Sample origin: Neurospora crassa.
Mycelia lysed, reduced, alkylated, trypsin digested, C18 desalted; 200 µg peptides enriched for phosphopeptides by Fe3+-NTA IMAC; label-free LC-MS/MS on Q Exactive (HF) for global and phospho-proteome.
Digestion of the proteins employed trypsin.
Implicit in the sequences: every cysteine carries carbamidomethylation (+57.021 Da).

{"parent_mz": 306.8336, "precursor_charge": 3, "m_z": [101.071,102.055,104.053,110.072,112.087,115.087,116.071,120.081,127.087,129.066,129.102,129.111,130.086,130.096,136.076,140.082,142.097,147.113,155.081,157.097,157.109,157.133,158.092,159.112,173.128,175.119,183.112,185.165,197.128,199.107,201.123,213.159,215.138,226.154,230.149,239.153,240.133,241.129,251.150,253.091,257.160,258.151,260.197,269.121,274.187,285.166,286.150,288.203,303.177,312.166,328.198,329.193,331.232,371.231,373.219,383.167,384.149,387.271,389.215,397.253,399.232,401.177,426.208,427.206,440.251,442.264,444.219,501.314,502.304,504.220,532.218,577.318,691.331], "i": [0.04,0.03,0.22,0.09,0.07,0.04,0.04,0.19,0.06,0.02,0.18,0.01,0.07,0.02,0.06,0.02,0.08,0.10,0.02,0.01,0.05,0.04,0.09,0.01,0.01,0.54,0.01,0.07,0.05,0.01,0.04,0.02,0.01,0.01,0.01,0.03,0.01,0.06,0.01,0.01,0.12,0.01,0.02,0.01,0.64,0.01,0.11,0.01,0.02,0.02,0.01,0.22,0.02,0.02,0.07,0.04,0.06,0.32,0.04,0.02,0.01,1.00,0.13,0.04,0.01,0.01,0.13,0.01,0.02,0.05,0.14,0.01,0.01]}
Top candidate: REDMIVR
Match probability: 0.99
Formula: C37H67N13O12S; Calculated monoisotopic mass: 917.4753 Da; Precursor error: +4.0 ppm; Share of listed intensity explained: 61%; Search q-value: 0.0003; Source protein: Adenylosuccinate synthetase (NCU09789, Q7S604); Position in protein: 417-423; Measured neutral mass: 917.479 Da; Stretches of unproven order: R1-E2
Annotation:
102.055: Imm-E
104.053: Imm-M
112.087: Imm-R-NH3
129.111: a1
157.109: y1-H2O
158.092: y1-NH3
175.119: y1
185.165: internal IV-CO
213.159: internal IV
257.160: y2-NH3
269.121: b2-NH3
274.187: y2
286.150: b2
383.167: b3-H2O
384.149: b3-NH3
387.271: y3
401.177: b3
504.220: a4
532.218: b4